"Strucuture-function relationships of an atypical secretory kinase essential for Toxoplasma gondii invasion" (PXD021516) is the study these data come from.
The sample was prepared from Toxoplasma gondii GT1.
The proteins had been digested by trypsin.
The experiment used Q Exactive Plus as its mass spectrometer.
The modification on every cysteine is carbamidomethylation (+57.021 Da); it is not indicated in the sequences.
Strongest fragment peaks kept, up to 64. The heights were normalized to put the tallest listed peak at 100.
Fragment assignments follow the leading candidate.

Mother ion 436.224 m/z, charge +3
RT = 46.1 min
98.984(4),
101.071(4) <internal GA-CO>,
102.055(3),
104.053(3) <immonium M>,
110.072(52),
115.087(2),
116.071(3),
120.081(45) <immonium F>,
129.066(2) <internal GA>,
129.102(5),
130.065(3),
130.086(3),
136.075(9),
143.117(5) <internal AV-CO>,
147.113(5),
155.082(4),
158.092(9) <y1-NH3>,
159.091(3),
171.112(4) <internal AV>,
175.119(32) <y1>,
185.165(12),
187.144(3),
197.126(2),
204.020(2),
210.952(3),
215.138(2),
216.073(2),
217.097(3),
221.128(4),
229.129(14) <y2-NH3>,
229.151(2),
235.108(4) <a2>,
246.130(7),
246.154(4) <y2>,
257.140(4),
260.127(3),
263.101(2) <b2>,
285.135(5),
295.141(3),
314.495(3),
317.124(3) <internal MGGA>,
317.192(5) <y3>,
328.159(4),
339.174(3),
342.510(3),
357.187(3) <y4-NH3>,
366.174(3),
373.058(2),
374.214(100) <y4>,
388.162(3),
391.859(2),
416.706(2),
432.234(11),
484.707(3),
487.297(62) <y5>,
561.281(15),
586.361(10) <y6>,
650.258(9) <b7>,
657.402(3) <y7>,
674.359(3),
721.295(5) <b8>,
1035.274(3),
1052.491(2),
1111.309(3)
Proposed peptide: FDMGGAAAVLGAAR (99%)
Monoisotopic mass: 1305.6500 Da
From protein: Leucyl aminopeptidase LAP (TGGT1_290670, S7UP88)
Protein positions: 568-581
Residues the ladder does not order: F1-D2, M3-A7